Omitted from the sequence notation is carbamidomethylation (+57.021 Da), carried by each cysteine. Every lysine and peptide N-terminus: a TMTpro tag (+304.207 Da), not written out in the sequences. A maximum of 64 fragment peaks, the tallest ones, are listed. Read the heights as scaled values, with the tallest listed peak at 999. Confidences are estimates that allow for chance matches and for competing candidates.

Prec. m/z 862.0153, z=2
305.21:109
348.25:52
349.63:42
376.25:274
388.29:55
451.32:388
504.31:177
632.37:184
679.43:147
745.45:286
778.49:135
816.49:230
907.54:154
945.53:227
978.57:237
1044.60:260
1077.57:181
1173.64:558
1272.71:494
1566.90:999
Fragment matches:
  451.32 y1 +K
  679.43 y3 +EV
  778.49 y4 +V
  907.54 y5 +E
  978.57 y6 +A
  376.25 b1 +A
  504.31 b2 +Q
  632.37 b3 +Q
  745.45 b4 +L
  816.49 b5 +A
  945.53 b6 +E
  1044.60 b7 +V
  1173.64 b8 +E
  1272.71 b9 +V
  348.25 a1
  305.21 whole tag
Matches:
* AQQLAEVEVK 0.99
PTMs: only the fixed ones
Elemental formula: C64[13C]14H133N15[15N]4O23
Error: -0.7 ppm
Bond coverage: 9 of 9
Measured neutral mass: 1722.016 Da

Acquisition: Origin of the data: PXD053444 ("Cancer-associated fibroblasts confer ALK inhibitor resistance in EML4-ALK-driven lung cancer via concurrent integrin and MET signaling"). Source organism: Homo sapiens. The study asks how cancer-associated fibroblasts make EML4-ALK-driven non-small cell lung cancer cells resistant to ALK kinase inhibitors. Cell-type-specific labelling with amino acid precursors (CTAP) was combined with TMTpro 16-plex expression proteomics to compare cancer cells in monoculture and in coculture with fibroblasts, treated with vehicle (DMSO) or an ALK inhibitor, with 4 replicates each. All runs here are high-pH fractions of one multiplexed pool. Conditions of this sample: run type: fraction series; extract: whole proteome (no phospho-enrichment); tmt channels: vehicle (DMSO) or ALK inhibitor (AL1), monoculture or coculture with fibroblasts, 4 replicates each; fraction: 12. Cleavage enzyme: trypsin. MS used: Q Exactive.